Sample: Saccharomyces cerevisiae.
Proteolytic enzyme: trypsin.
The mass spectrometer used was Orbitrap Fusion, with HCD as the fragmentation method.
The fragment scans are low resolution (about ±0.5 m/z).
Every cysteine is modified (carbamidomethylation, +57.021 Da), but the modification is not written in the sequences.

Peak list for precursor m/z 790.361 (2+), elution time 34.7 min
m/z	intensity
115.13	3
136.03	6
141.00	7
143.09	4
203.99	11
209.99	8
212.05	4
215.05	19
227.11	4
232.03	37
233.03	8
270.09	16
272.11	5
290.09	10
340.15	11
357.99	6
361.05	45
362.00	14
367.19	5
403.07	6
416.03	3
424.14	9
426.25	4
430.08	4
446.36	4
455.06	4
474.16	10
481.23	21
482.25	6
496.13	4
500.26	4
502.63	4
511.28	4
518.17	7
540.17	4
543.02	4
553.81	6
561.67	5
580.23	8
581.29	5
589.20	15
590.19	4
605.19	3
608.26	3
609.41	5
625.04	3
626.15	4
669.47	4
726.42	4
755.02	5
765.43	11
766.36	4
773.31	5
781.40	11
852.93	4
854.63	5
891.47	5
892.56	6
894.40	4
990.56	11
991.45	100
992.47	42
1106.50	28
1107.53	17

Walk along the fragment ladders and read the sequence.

Converting the precursor at m/z 790.361 (2+) to neutral mass gives 1578.707 Da.

y ions: C-terminus first, starting mass water plus a proton (19.018):
y2 270.09: +251.07 = a gap, perhaps H + N
y3 367.19: +97.10 = P
y4 424.14: +56.95 = G
y5 481.23: +57.09 = G
y6 580.23: +99.00 = V
y8 765.43: +185.20 = a gap, perhaps A + N, or G + K/Q
y9 894.40: +128.97 = E
y10 991.45: +97.05 = P
y11 1106.50: +115.05 = D
Difference between MH+ and the last y ion: 473.21 = an unread stretch

b ladder, read from the N-terminal end, beginning with a proton (1.007):
b2 232.03: +231.02 = a gap, perhaps A + C(+57.02)
b3 361.05: +129.02 = E
b4 474.16: +113.11 = L/I
b5 589.20: +115.04 = D

These steps get as far as [231.02]ELDPE[185.20]VGGP[251.07], leaving the gaps open. I and L are not distinguished.

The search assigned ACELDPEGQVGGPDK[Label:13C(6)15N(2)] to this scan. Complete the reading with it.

The gap of 231.02 is AC[Carbamidomethyl], calculated 231.068.
The gap of 185.20 is GQ, calculated 185.080.
The gap of 251.07 is DK[Label:13C(6)15N(2)], calculated 251.136.
The peptide's calculated mass is 1578.708 Da.

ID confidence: 99%
Fragment matches: 991.45: y10+, 361.05: b3+, 992.47: y10+ M+1, 232.03: b2+, 1106.50: y11+, 481.23: y5+, 215.05: b2-NH3+, 1107.53: y11+ M+1, 270.09: y2+, 589.20: b5+, 362.00: b3+ M+1, 765.43: y8+, 781.40: precursor-H2O++, 203.99: a2+, 474.16: b4+, 424.14: y4+, 580.23: y6+, 553.81: y11++, 482.25: y5+ M+1, 367.19: y3+, 590.19: b5+ M+1, 766.36: y8+ M+1, 894.40: y9+